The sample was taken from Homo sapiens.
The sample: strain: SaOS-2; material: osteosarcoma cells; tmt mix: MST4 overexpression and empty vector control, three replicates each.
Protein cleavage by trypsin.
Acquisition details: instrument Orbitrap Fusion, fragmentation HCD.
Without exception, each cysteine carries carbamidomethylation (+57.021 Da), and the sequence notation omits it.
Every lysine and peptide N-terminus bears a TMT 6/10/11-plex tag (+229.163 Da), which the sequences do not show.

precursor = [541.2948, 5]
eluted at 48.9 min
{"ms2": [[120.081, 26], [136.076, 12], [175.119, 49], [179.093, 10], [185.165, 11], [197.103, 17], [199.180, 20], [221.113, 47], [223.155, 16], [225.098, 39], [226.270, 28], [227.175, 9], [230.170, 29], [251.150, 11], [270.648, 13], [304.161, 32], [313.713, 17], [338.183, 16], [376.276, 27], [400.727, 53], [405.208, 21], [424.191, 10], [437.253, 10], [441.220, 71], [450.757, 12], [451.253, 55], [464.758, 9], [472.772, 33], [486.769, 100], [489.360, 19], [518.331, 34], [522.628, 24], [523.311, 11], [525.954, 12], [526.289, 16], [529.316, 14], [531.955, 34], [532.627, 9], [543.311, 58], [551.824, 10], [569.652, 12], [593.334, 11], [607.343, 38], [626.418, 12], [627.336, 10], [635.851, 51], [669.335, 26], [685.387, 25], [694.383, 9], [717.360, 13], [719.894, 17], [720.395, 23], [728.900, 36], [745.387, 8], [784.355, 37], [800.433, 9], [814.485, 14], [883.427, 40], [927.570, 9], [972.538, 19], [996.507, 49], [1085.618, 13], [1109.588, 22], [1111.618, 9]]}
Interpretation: RLEGDTALQGVSHIIVDEVHER
P(correct): 99%
Alternative assignments: none close
Modified residues: only the fixed ones; Elemental formula: C113[13C]4H193N34[15N]O38; Precursor error: +1.0 ppm; Matched intensity: 72%; Backbone bonds with an ion: 17 of 21; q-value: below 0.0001; Protein: Putative ATP-dependent RNA helicase DHX57 (DHX57, Q6P158); Species: Homo sapiens; Measured neutral mass: 2701.438 Da; Order not fixed by the main ion series: R1-D5
Annotated peaks: 486.769 -> b_7^2 | 441.220 -> y_3 | 543.311 -> b_8^2 | 451.253 -> b_6^2 | 400.727 -> b_5^2 | 635.851 -> b_10^2 | 175.119 -> y_1 | 996.507 -> y_8 | 221.113 -> y_3^2 | 883.427 -> y_7 | 225.098 -> internal-SH | 607.343 -> b_9^2 | 784.355 -> y_6 | 728.900 -> b_12^2 | 531.955 -> b_13^3 | 304.161 -> y_2 | 230.170 -> tag ion | 669.335 -> y_5 | 685.387 -> b_11^2 | 720.395 -> b_12-NH3^2 | 1109.588 -> y_9 | 199.180 -> internal-II-CO | 972.538 -> b_7 | 197.103 -> internal-SH-CO | 719.894 -> b_12-H2O^2 | 338.183 -> internal-SHI | 223.155 -> internal-HI-CO | 270.648 -> y_4^2 | 1085.618 -> b_8 | 569.652 -> b_14^3 | 251.150 -> internal-HI | 437.253 -> internal-VSHI | 424.191 -> y_3-NH3 | 627.336 -> b_10-NH3^2 | 227.175 -> internal-II | 745.387 -> y_13^2